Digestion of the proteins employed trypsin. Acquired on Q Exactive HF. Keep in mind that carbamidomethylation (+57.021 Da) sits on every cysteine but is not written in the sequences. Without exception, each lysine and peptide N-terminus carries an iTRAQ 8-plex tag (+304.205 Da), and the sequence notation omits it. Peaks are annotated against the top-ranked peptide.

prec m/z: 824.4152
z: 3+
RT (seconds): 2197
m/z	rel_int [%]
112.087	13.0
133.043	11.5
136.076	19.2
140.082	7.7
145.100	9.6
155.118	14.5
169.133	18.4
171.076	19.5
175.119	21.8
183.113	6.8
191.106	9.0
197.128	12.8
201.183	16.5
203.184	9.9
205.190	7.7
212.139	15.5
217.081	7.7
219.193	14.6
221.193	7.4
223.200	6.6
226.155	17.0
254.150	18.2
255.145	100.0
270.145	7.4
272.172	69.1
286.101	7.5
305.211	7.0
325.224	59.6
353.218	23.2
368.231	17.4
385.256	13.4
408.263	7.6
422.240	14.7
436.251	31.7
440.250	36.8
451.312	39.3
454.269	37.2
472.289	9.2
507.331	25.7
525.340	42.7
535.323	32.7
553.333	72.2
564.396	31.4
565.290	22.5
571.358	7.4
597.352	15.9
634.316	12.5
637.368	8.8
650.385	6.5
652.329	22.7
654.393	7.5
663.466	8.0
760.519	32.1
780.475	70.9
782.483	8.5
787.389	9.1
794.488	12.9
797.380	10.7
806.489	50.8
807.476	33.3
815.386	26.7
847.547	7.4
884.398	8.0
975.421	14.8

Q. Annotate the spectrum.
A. 133.04 C(cam) immonium, 136.08 Y immonium, 305.21 intact tag, 408.26 a(1), 436.25 b(1), 451.31 y(1), 564.40 y(2), 565.29 b(2), 634.32 b(3)-H2O, 652.33 b(3), 663.47 y(3), 760.52 y(4), 787.39 a(4), 797.38 b(4)-H2O, 815.39 b(4), 847.55 y(5), 975.42 b(5)

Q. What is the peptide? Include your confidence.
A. MESYCTSGSTDTSPVIK
Confidence: 99%
Also possible: n/a

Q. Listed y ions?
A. y1, y2, y3, y4 and y5.

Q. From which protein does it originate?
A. D-beta-hydroxybutyrate dehydrogenase, mitochondrial (A0A8C2NE50), residues 285 to 301; number of other genes with the same peptide: 3.

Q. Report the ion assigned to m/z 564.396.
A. m/z 564.396 is assigned as y(2), that is, the last 2 residues (IK), charge 1+.

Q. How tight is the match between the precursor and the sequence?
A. The theoretical value, m/z 824.4133, yields a relative error of +2.3 ppm.